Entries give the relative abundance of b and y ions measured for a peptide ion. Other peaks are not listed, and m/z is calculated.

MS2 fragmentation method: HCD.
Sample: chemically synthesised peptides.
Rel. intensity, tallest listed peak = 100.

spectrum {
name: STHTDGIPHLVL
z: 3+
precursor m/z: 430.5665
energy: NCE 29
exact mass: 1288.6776
ProductMz   I(rel) (%)  assignment
132.102     51          y1
231.170     3           y2
326.146     6           b3
405.193     3           b8^2
427.194     4           b4
473.723     100         b9^2
481.313     7           y4
530.265     29          b10^2
542.221     7           b5
578.366     50          y5
579.799     9           b11^2
599.242     69          b6
712.326     17          b7
809.379     9           b8
946.438     4           b9
}

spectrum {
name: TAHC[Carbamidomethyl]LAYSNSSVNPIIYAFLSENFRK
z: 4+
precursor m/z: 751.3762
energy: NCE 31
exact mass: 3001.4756
ProductMz   I(rel) (%)  assignment
147.113     38          y1
292.136     8           b5^2
447.246     11          y7^2
470.182     9           b4
520.780     8           y8^2
533.296     30          y13^3
553.240     13          b10^2
556.298     12          y9^2
564.325     10          y4
583.266     27          b5
637.830     16          y10^2
654.303     65          b6
693.368     22          y5
694.372     40          y11^2
729.380     13          y19^3
750.914     47          y12^2
780.400     47          y6
799.440     100         y13^2
807.413     15          y21^3
817.366     46          b7
856.462     76          y14^2
893.484     38          y7
905.996     34          y15^2
949.512     36          y16^2
993.028     25          y17^2
1040.552    33          y8
1111.589    30          y9
1274.653    38          y10
1387.737    29          y11
}

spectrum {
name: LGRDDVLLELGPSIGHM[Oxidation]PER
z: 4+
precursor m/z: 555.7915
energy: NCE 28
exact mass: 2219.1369
ProductMz   I(rel) (%)  assignment
171.113     1           b2
175.119     6           y1
279.138     2           b5^2
328.672     3           b6^2
343.158     2           y5^2
347.171     11          y9^3
366.178     2           y10^3
371.669     6           y6^2
385.214     8           b7^2
401.214     17          y3
403.873     1           y11^3
428.211     5           y7^2
441.756     7           b8^2
471.727     9           y8^2
484.582     2           y13^3
506.277     12          b9^2
520.253     53          y9^2
548.250     7           y4
548.764     100         y10^2
557.268     16          b5
591.330     1           b11^2
605.306     61          y11^2
656.336     60          b6
669.827     41          y12^2
685.309     6           y5
726.369     25          y13^2
742.330     23          y6
769.420     88          b7
782.911     2           y14^2
855.414     6           y7
882.504     22          b8
942.446     5           y8
1011.547    27          b9
1039.499    3           y9
1096.520    3           y10
1124.631    1           b10
1181.652    2           b11
}

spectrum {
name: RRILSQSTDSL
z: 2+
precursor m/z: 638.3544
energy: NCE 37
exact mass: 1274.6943
ProductMz   I(rel) (%)  assignment
132.102     5           y1
219.134     9           y2
377.738     4           b6^2
421.254     4           b7^2
471.778     2           b8^2
529.291     100         b9^2
539.378     2           b4
572.807     6           b10^2
1057.575    2           b9
}

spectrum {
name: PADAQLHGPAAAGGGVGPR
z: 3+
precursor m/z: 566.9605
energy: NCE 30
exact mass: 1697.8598
ProductMz   I(rel) (%)  assignment
169.097     47          b2
175.119     22          y1
272.172     3           y2
284.124     23          b3
329.193     12          y3
355.161     9           b4
367.185     19          b7^2
395.696     32          b8^2
444.222     7           b9^2
455.249     17          y11^2
479.741     38          b10^2
483.220     15          b5
483.759     11          y12^2
485.283     4           y5
515.259     35          b11^2
542.305     13          y6
550.778     19          b12^2
552.289     39          y13^2
579.289     5           b13^2
596.304     14          b6
599.326     58          y7
608.831     8           y14^2
636.310     10          b15^2
670.363     45          y8
672.860     9           y15^2
685.844     9           b16^2
708.379     31          y16^2
733.363     12          b7
741.400     34          y9
765.892     82          y17^2
790.384     17          b8
801.411     100         y18^2
812.437     13          y10
909.490     32          y11
966.512     42          y12
1103.570    7           y13
}

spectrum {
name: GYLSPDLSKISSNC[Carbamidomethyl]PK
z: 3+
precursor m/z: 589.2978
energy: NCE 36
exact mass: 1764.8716
ProductMz   I(rel) (%)  assignment
147.113     26          y1
221.092     66          b2
244.166     66          y2
334.176     15          b3
403.197     3           y7^2
404.196     15          y3
421.208     4           b4
467.245     8           y8^2
510.761     4           y9^2
518.239     9           y4
567.303     26          y10^2
605.271     26          y5
624.816     21          y11^2
624.827     21          b12^2
673.343     86          y12^2
692.303     100         y6
716.859     49          y13^2
773.401     13          y14^2
805.387     84          y7
933.482     36          y8
1020.514    64          y9
1133.598    17          y10
1248.625    13          y11
1248.647    13          b12
1345.678    5           y12
}

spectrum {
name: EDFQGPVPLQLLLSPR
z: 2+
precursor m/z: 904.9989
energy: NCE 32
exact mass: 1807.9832
ProductMz   I(rel) (%)  assignment
175.119     2           y1
245.077     16          b2
272.172     15          y2
359.204     24          y3
392.145     6           b3
472.288     10          y4
518.829     12          y9^2
520.204     3           b4
568.364     1           y10^2
577.225     5           b5
585.372     11          y5
616.890     1           y11^2
645.401     1           y12^2
674.278     1           b6
698.456     8           y6
709.430     1           y13^2
773.346     3           b7
826.515     10          y7
939.599     3           y8
983.483     1           b9
1036.651    100         y9
1111.542    1           b10
1135.720    4           y10
1224.626    1           b11
1232.772    38          y11
1289.794    55          y12
1337.710    1           b12
1417.853    4           y13
1564.921    1           y14
}

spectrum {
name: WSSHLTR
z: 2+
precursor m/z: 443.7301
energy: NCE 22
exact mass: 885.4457
ProductMz   I(rel) (%)  assignment
175.119     11          y1
263.658     7           y4^2
274.119     29          b2
276.167     15          y2
307.174     59          y5^2
350.690     43          y6^2
389.251     19          y3
498.210     7           b4
526.310     27          y4
611.294     9           b5
613.342     97          y5
700.374     100         y6
}

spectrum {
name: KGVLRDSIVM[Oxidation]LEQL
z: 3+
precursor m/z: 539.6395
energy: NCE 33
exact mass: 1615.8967
ProductMz   I(rel) (%)  assignment
132.102     50          y1
186.124     1           b2
260.160     17          y2
285.192     2           b3
335.206     1           b6^2
378.722     3           b7^2
389.203     1           y3
398.276     1           b4
435.264     18          b8^2
484.798     61          b9^2
502.287     2           y4
554.377     1           b5
558.316     100         b10^2
614.858     32          b11^2
669.404     2           b6
679.379     17          b12^2
743.408     4           b13^2
744.908     1           y13^2
756.436     1           b7
869.520     6           b8
968.589     8           b9
1115.624    4           b10
}

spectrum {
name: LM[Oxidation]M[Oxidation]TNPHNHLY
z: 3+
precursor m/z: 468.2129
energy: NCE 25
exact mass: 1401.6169
ProductMz   I(rel) (%)  assignment
182.081     48          y1
261.127     16          b2
295.165     17          y2
342.167     2           y5^2
390.693     20          y6^2
429.186     2           b7^2
432.224     4           y3
447.714     3           y7^2
486.207     8           b8^2
498.238     7           y8^2
546.267     6           y4
554.737     100         b9^2
571.756     67          y9^2
611.279     18          b10^2
623.253     8           b5
645.274     66          y10^2
683.326     6           y5
780.379     18          y6
894.422     4           y7
971.407     3           b8
995.469     4           y8
}

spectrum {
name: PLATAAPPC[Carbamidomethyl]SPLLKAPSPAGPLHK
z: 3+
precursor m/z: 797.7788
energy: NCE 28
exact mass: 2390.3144
ProductMz   I(rel) (%)  assignment
147.113     2           y1
211.144     21          b2
282.181     19          b3
284.172     3           y2
383.229     11          b4
452.256     1           y9^2
454.266     11          b5
494.309     2           y4
525.303     26          b6
551.330     2           y5
551.822     2           y11^2
622.356     2           b7
744.916     4           b15^2
885.485     7           b18^2
885.490     7           y17^2
903.505     17          y9
934.017     100         y18^2
966.471     3           b10
969.535     25          y19^2
974.542     8           y10
1005.054    10          y20^2
1055.578    14          y21^2
1091.096    18          y22^2
1102.637    3           y11
1147.638    2           y23^2
1425.858    2           y14
}